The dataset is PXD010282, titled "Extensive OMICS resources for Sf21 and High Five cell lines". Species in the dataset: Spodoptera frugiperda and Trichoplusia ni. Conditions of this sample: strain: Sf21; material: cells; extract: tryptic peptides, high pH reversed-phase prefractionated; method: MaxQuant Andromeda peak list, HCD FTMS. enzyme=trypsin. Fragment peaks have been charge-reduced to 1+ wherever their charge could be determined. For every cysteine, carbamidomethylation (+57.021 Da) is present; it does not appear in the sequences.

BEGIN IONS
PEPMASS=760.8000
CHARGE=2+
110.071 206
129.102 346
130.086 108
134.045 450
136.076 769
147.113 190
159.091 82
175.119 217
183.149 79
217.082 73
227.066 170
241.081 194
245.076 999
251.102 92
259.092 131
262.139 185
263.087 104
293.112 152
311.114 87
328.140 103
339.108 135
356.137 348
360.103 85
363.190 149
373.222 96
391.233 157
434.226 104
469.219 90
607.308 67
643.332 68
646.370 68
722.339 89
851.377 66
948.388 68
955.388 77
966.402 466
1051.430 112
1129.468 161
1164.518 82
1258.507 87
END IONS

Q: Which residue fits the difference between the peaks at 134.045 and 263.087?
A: Subtraction gives 129.042, which matches the residue mass of glutamate (E) (129.043).

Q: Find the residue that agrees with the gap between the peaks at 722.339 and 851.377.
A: The interval measures 129.038 and matches glutamate (E), residue mass 129.043.

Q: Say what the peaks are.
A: y1 at 134.045, Y immonium at 136.076, internal SE at 217.082, internal EE-H2O at 241.081, y2-H2O at 245.076, internal EE at 259.092, y2 at 263.087, internal YE at 293.112, internal DED at 360.103, b3-H2O at 373.222, b3 at 391.233, b5 at 607.308, b6 at 722.339, b7 at 851.377, b8-H2O at 948.388, b8 at 966.402, b9 at 1129.468, b10 at 1258.507

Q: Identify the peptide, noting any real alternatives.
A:
  KYVSEDEDYEED, near certain

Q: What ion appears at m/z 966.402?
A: Peak m/z 966.402 -> b8: the first 8 residues (KYVSEDED), charge 1+.

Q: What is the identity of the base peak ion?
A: At m/z 245.076: y2-H2O, corresponding to the last 2 residues (ED), charge 1+ after loss of water.

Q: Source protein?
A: ATP-dependent helicase brm (LOC118262304, A0A2H1W267, Spodoptera frugiperda), residues 1680 to 1691.

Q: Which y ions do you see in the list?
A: y1 and y2.